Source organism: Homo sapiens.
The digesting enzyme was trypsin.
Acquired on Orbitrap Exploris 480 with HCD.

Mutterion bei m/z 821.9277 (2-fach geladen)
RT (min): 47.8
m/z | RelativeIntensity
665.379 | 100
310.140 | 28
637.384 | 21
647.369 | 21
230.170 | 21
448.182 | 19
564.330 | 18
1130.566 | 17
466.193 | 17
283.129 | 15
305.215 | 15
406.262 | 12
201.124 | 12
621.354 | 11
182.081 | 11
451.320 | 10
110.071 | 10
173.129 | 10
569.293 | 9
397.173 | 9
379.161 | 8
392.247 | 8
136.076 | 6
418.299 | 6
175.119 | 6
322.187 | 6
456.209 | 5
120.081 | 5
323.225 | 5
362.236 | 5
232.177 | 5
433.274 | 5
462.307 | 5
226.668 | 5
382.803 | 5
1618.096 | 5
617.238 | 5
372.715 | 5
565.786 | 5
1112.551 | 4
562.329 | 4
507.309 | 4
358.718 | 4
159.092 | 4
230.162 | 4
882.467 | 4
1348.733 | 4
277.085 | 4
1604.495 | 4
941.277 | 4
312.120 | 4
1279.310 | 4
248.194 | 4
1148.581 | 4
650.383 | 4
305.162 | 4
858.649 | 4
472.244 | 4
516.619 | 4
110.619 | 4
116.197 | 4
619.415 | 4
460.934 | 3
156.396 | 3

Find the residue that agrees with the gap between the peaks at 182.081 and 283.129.
Subtraction gives 101.048, which matches the residue mass of threonine (T) (101.048).

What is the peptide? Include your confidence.
  [+304.2071]-TTGTPPDSSLVTY (confident)

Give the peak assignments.
182.081	y1
283.129	y2
406.262	b1
507.309	b2
564.330	b3
665.379	b4
1148.581	b9
647.369	b4-H2O
1130.566	b9-H2O
637.384	a4
310.140	int(PPD)
397.173	int(PPDS)
136.076	imm. Y
305.215	tag ion

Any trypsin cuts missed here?
There are none.

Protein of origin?
Dynactin subunit 2 (DCTN2, Q13561), residues 195 to 207.

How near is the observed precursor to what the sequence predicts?
theoretical_mz=821.9284; error=-0.8 ppm.